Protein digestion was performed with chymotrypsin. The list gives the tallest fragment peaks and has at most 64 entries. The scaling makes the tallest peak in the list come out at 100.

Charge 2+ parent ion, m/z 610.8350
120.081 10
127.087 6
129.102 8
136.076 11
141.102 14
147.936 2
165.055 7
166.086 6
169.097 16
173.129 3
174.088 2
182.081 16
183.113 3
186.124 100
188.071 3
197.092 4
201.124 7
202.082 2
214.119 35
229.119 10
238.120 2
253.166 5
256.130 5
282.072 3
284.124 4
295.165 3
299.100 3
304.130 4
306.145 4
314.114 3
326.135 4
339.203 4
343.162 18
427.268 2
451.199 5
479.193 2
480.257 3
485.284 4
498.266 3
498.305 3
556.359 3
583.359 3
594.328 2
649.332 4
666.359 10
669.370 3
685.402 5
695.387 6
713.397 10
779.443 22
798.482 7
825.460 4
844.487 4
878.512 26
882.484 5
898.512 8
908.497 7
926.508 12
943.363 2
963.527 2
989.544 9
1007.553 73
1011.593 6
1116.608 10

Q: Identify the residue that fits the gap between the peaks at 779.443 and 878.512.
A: Spacing 99.069 -> valine (V), residue mass 99.068.

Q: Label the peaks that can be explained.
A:
a2: 186.124
y8: 1007.553
b2: 214.119
y7: 878.512
y6: 779.443
b3: 343.162
y1: 182.081
b8: 926.508
Imm-Y: 136.076
y5: 666.359
internal VE: 229.119
y8-H2O: 989.544
a8: 898.512
internal VE-CO: 201.124
b8-H2O: 908.497
b7: 825.460
b2-NH3: 197.092
y5-NH3: 649.332
b3-NH3: 326.135
internal IRNT: 485.284
y2: 295.165
internal EVIR: 498.305

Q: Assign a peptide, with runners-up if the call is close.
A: NVEVIRNTLY [high, 99%]